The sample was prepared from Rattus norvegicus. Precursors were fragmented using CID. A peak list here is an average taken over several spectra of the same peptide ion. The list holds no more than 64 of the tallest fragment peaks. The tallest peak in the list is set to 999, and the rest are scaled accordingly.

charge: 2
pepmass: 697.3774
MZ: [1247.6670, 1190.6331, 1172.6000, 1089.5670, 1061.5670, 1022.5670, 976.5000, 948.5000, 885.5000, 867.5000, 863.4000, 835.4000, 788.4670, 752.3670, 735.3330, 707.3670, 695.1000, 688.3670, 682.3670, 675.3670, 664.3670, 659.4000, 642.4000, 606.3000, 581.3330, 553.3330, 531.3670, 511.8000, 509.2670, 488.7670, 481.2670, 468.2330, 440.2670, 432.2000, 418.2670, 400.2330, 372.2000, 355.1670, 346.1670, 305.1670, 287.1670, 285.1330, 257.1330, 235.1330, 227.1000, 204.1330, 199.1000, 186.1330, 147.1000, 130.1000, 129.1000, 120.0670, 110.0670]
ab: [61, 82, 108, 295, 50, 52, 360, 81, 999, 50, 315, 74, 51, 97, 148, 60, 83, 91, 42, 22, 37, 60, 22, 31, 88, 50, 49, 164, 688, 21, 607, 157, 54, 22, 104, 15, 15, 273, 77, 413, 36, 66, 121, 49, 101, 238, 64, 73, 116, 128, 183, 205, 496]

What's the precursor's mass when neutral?
Taking the proton mass 1.00728 off the m/z and then multiplying by 2 gives 1392.740 Da.

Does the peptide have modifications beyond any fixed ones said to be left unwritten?
Yes, the following: cyclisation to pyroglutamate on Q1.

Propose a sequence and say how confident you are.
Q(pyro)LFHPEQLITGK, 99%

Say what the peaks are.
ion	m/z
y2	204.1330
y4	418.2670
y5	531.3670
y6	659.4000
y7	788.4670
y8	885.5000
y9	1022.5670
y9²⁺	511.8000
b3	372.2000
b4	509.2670
b5	606.3000
b6	735.3330
b7	863.4000
b7²⁺	432.2000
b8	976.5000
b8²⁺	488.7670
b9	1089.5670
b10	1190.6331
b11	1247.6670
y1-H2O	129.1000
y3-H2O	287.1670
y6-NH3	642.4000
y8-H2O	867.5000
b3-NH3	355.1670
b10-H2O	1172.6000
a8	948.5000
p-H2O²⁺	688.3670
int. PE	227.1000
int. FH	285.1330
int. PEQLI	581.3330

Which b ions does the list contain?
b3, b4, b5, b6, b7, b8, b9, b10 and b11.